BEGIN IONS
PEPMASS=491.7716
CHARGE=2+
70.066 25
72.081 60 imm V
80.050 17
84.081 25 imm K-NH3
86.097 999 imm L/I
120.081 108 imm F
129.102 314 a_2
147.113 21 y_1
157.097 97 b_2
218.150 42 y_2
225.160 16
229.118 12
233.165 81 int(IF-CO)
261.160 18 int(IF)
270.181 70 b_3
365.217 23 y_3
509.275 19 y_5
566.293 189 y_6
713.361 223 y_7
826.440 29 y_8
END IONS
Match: GVIFGGSFAK
Probability: 0.99
Modifications: none
Formula: C47H71N11O12
Precursor mass error: +0.3 ppm
Intensity explained: 97%
Cleavages seen: 7 of 9
Protein match: CCA-adding enzyme (cca, A0A060HNR9)
Species: Nitrososphaera viennensis
Precursor neutral mass: 981.529 Da

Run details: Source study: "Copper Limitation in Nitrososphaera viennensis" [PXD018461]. This one is from Nitrososphaera viennensis EN76. The sample: strain: EN76; material: cells; treatment: copper limitation (TETA chelator); time: 13 days; extract: TRIzol protein extract. Proteins were digested with trypsin. Mass spectrometer: Q Exactive Plus. Charge deconvolution was applied to those fragments whose charge was readable.